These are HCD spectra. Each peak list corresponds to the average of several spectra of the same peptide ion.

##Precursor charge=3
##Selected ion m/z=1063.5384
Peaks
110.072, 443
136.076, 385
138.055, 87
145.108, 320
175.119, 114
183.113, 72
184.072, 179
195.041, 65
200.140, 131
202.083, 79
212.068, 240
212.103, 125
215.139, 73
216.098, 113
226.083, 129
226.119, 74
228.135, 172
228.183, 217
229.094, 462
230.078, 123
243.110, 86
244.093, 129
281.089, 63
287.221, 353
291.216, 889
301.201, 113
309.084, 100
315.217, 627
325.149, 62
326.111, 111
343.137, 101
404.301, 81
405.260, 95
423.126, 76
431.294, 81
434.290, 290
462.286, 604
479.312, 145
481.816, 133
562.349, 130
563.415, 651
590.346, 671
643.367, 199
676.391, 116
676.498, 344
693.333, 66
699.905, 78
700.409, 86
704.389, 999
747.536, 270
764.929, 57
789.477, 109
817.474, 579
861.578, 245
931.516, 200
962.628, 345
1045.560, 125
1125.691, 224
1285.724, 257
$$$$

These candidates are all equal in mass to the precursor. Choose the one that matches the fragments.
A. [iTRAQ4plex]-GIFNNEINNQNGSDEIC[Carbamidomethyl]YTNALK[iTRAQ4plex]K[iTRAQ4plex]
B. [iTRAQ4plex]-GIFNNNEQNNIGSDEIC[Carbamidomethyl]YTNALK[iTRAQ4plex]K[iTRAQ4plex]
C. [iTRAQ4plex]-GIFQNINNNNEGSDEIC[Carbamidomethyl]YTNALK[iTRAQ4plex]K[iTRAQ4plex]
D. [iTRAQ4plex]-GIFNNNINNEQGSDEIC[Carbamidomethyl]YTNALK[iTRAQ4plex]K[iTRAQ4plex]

Best fit: C
Matched b and y ions by option: 14 for A, 14 for B, 19 for C and 14 for D.

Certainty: 99%
Ions assigned:
704.39	b5
291.22	y1
590.35	b4
563.42	y2
315.22	b2
462.29	b3
817.47	b6
229.09	int. NN
136.08	immonium Y
287.22	a2
962.63	y6
676.50	y3
145.11	intact tag
434.29	a3
747.54	y4
1285.72	y8
861.58	y5
1125.69	y7
931.52	b7
643.37	y8++
228.14	int. NI
481.82	y6++
200.14	int. NI-CO
562.35	a4
244.09	int. NE
226.08	int. NE-H2O
1045.56	b8
676.39	a5
216.10	int. TN
789.48	a6
343.14	int. NNN
243.11	int. QN
700.41	y9++ 13C
431.29	y5++
699.91	y9++